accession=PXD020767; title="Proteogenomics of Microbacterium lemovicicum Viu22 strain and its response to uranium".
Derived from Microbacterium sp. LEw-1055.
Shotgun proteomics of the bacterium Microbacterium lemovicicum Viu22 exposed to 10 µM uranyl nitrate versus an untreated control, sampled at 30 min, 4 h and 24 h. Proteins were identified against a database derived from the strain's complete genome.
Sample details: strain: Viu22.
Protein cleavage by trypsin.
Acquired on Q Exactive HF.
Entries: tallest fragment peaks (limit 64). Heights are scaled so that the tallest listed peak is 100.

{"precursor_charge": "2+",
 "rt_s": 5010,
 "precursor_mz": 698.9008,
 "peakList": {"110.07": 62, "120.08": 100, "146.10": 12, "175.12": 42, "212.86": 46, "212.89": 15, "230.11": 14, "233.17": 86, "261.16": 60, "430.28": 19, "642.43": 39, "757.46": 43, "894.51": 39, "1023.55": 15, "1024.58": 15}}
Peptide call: FLLEHDLVGVVR, 0.99
Modifications: none
Monoisotopic mass: 1395.7874 Da
Bonds covered: 7 of 11
Order not shown by the fragments: F1-L2, L7-V8, G9-V11
Marked peaks: imm(H) at 110.07, imm(F) at 120.08, y1 at 175.12, a2 at 233.17, b2 at 261.16, y4 at 430.28, y6 at 642.43, y7 at 757.46, y8 at 894.51, y9 at 1023.55